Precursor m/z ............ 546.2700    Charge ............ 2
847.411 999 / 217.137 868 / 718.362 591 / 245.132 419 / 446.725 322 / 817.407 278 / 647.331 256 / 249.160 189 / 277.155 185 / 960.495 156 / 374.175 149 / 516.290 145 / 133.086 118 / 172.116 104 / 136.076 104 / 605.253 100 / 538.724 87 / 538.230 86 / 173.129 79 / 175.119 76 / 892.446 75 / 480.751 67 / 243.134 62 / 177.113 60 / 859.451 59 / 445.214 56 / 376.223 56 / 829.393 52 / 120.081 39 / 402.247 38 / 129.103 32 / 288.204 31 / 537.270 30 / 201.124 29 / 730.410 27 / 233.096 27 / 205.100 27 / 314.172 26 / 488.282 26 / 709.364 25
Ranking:
1. MLEAMNNLR: 99%
Chemical formula: C44H78N14O14S2
Theoretical neutral mass: 1090.5263 Da
Neutral mass: 1090.525 Da
Stretches of unproven order: none
Interpreted peaks:
  847.411 y(7)
  217.137 a(2)
  718.362 y(6)
  245.132 b(2)
  647.331 y(5)
  960.495 y(8)
  374.175 b(3)
  516.290 y(4)
  175.119 y(1)
  480.751 y(8)++
  243.134 int(LE)
  445.214 b(4)
  829.393 y(7)-H2O
  402.247 y(3)
  288.204 y(2)
  537.270 parent-H2O++
  314.172 int(LEA)

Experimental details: Species of origin: Homo sapiens. Fragmentation technique: HCD.